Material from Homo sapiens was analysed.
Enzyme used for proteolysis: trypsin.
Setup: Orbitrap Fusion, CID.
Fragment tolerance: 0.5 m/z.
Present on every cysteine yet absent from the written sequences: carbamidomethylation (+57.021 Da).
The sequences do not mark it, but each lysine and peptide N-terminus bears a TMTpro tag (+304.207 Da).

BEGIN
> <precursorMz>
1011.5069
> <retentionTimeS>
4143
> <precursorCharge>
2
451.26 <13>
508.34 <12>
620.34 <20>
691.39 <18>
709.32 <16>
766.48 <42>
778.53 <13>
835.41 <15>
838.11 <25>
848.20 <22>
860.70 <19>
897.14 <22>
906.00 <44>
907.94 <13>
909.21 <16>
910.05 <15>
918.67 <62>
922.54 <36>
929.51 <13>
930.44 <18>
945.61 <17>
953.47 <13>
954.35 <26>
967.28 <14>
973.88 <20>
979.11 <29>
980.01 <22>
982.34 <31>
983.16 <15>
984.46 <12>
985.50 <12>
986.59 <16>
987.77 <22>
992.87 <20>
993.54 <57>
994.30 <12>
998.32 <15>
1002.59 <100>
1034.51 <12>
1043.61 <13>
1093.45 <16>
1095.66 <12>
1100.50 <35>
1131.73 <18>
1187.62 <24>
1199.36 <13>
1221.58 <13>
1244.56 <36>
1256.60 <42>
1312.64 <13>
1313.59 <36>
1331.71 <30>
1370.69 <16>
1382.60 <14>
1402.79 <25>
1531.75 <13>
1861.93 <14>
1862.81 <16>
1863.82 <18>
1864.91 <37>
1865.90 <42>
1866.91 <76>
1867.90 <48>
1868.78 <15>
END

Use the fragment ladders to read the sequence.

Precursor m/z 1011.5069 at 2+ works out to 2020.999 Da neutral mass.

The y ladder begins at 19.018 (water plus a proton) and is read from the C-terminus:
y1 451.26: +432.24 = K(+304.21)
y2 508.34: +57.08 = G
y? 709.32: +200.98 = a gap consistent with N + S
y? 766.48: +57.16 = G
y? 929.51: +163.03 = Y
y? 986.59: +57.08 = G
y? 1043.61: +57.02 = G
y? 1100.50: +56.89 = G
y? 1187.62: +87.12 = S
y? 1244.56: +56.94 = G
y? 1331.71: +87.15 = S
y? 1402.79: +71.08 = A
y? 1531.75: +128.96 = E
Gap between the last y ion and the whole peptide (MH+): 490.26 = a gap consistent with W, or A + D, or E + G, or S + V, after taking off the terminal +304.21

b ions, from the N-terminus, starting at a proton (1.007):
b? 620.34: +619.33 = a gap consistent with E + W, after taking off the terminal +304.21
b? 691.39: +71.05 = A
b? 778.53: +87.14 = S
b? 835.41: +56.88 = G
b? 922.54: +87.13 = S
b? 1093.45: +170.91 = a gap consistent with G + N
b? 1256.60: +163.15 = Y
b? 1313.59: +56.99 = G
b? 1370.69: +57.10 = G

b 1370.69 plus y 508.34 differs from the neutral mass plus two protons by 143.98 = a gap consistent with G + S

Sequence with mass gaps: <490.26>EASGSGGGYGG<143.98>GK.

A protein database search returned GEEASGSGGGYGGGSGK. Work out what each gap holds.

Gap 490.26 -> (tmtpro)-GE (490.271)
Gap 143.98 -> GS (144.053)
Whole peptide: calculated 2020.995 Da, measured 2020.999.

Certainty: 99%
Explained peaks: 451.26 -> y1 +K | 508.34 -> y2 +G | 709.32 -> y5 +GGS | 766.48 -> y6 +G | 929.51 -> y7 +Y | 986.59 -> y8 +G | 1043.61 -> y9 +G | 1100.50 -> y10 +G | 1187.62 -> y11 +S | 1244.56 -> y12 +G | 1331.71 -> y13 +S | 1402.79 -> y14 +A | 1531.75 -> y15 +E | 620.34 -> b3 +GEE | 691.39 -> b4 +A | 778.53 -> b5 +S | 835.41 -> b6 +G | 922.54 -> b7 +S | 1093.45 -> b10 +GGG | 1256.60 -> b11 +Y | 1313.59 -> b12 +G | 1370.69 -> b13 +G | 1002.59 -> p-H2O++